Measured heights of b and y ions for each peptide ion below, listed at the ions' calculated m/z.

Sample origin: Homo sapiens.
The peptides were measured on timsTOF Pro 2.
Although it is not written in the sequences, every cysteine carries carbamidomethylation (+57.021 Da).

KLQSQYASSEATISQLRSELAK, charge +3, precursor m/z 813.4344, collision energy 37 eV
- 242.1863		100 b2
- 331.2340		87 y3
- 547.3086		75 y5
- 623.3617		94 y11++
- 703.4097		23 y6
- 748.3988		37 b6
- 810.4336		24 y15++
- 816.4938		56 y7
- 819.4359		21 b7
- 1031.5844		59 y9
- 1054.5345		46 b19++
- 1099.0583		45 y20++
- 1111.0765		81 b20++
- 1122.5426		66 b10
- 1144.6685		69 y10
- 1146.5951		48 b21++
- 1155.6005		60 y21++
- 1294.6273		8 b12

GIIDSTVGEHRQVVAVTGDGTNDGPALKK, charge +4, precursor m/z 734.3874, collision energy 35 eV
- 275.2078		51 y2
- 278.6945		47 y5++
- 307.2052		61 y6++
- 388.2918		32 y3
- 399.2238		12 b4
- 421.7402		42 y8++
- 459.3289		38 y4
- 472.2640		54 y9++
- 500.7747		21 y10++
- 556.3817		100 y5
- 583.3016		36 b11++
- 586.7990		39 y12++
- 613.4032		86 y6
- 637.3228		61 y13++
- 686.3719		54 b7
- 686.8570		19 y14++
- 696.8651		80 b13++
- 722.3755		5 y15++
- 728.4301		11 y7
- 746.3994		89 b14++
- 771.9097		65 y16++
- 781.9179		64 b15++
- 821.4440		52 y17++
- 831.4521		55 b16++
- 842.4730		68 y8
- 872.4360		48 b9
- 881.9760		41 b17++
- 885.4733		70 y18++
- 943.5208		42 y9
- 968.0002		49 b19++
- 996.5109		85 b20++
- 1000.5422		40 y10
- 1115.5691		55 y11
- 1161.5697		33 b23++
- 1172.5906		42 y12
- 1174.6195		36 y23++
- 1190.0804		63 b24++
- 1238.6068		45 b25++
- 1273.6383		23 y13
- 1372.7067		45 y14
- 1392.7230		36 b13
- 1542.8123		28 y16

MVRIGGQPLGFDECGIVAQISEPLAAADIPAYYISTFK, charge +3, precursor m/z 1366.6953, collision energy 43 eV
- 742.4028		57 b7
- 1015.0034		40 b19++
- 1035.5433		69 y19++
- 1071.5454		100 b20++
- 1089.5615		59 y9
- 1099.5726		68 y20++
- 1135.0912		82 y21++
- 1271.6565		48 b12
- 1284.6511		61 b24++
- 1317.6725		89 y11
- 1320.1697		85 b25++
- 1355.6882		68 b26++
- 1573.7732		71 y29++

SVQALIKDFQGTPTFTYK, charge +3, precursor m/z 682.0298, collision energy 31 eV
- 315.1663		31 b3
- 378.7000		71 y6++
- 386.2034		50 b4
- 429.2238		81 y7++
- 499.2875		37 b5
- 612.3715		52 b6
- 716.8590		82 y12++
- 740.4665		37 b7
- 756.3926		53 y6
- 773.4010		32 y13++
- 829.9431		59 y14++
- 855.4935		39 b8
- 857.4404		39 y7
- 865.4616		34 y15++
- 867.9567		59 b16++
- 914.4618		12 y8
- 929.4909		100 y16++
- 1002.5618		27 b9
- 1130.6205		31 b10

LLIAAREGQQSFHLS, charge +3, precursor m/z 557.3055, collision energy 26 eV
- 227.1754		33 b2
- 340.2595		24 b3
- 356.1928		24 y3
- 590.2933		20 y5
- 594.7914		8 y10++
- 630.3100		47 y11++
- 665.8286		34 y12++
- 722.3706		100 y13++
- 726.3913		18 b13++
- 778.9126		28 y14++

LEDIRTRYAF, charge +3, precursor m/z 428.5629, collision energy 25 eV
- 407.2219		15 y6++
- 463.7640		55 y7++
- 521.2775		24 y8++
- 556.2878		18 y4
- 585.7988		100 y9++
- 657.3355		10 y5
- 813.4366		11 y6
- 884.4948		8 b7

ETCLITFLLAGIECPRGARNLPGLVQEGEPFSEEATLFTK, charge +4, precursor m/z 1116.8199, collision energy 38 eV
- 391.1282		12 b3
- 395.2289		28 y3
- 504.2122		46 b4
- 508.3130		28 y4
- 609.3607		37 y5
- 617.2963		74 b5
- 635.3217		100 y11++
- 680.3978		20 y6
- 699.8430		36 y12++
- 718.3440		24 b6
- 728.3538		46 y13++
- 792.8751		17 y14++
- 809.4404		15 y7
- 856.9043		21 y15++
- 865.4124		23 b7
- 938.4829		21 y8
- 978.4965		19 b8
- 1025.5150		12 y9
- 1091.5806		12 b9
- 1162.6177		6 b10
- 1172.5834		22 y10
- 1193.6221		24 b21++
- 1269.6361		32 y11
- 1270.6593		17 b23++
- 1376.7355		24 b25++
- 1398.6787		7 y12
- 1455.7002		31 y13
- 1461.7657		9 b13
- 1505.2860		28 b27++

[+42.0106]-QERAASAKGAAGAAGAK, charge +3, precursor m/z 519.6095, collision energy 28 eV
- 275.1714		40 y3
- 343.1668		32 b6++
- 346.2085		25 y4
- 401.2325		53 y10++
- 417.2456		37 y5
- 456.2201		21 b3
- 471.2436		33 b9++
- 480.2671		35 y12++
- 506.7621		30 b10++
- 542.2807		47 b11++
- 545.3042		20 y7
- 598.2944		39 b5
- 606.3100		13 b13++
- 670.3393		100 b15++
- 693.8760		32 y16++
- 884.4584		26 b8
- 941.4799		13 b9
- 1012.5170		25 b10
- 1083.5542		6 b11
- 1211.6127		21 b13

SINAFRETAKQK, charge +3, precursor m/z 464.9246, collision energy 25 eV
- 201.1234		7 b2
- 275.1714		16 y2
- 474.3035		9 y4
- 504.2853		16 y8++
- 539.8038		18 y9++
- 575.3511		16 y5
- 596.8253		100 y10++
- 623.8306		15 b11++
- 653.3673		19 y11++
- 818.4155		8 b7
- 919.4632		10 b8

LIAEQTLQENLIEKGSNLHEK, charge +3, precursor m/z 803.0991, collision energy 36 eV
- 298.2125		65 b3
- 427.2551		33 b4
- 521.2698		100 y9++
- 555.3137		52 b5
- 656.3614		43 b6
- 691.3754		62 y12++
- 727.3734		17 y6
- 755.8966		40 y13++
- 769.4454		58 b7
- 784.3948		64 y7
- 819.9259		78 y14++
- 876.4680		66 y15++
- 926.9918		84 y16++
- 991.0211		94 y17++
- 1055.5424		94 y18++
- 1091.0609		77 y19++
- 1147.6030		66 y20++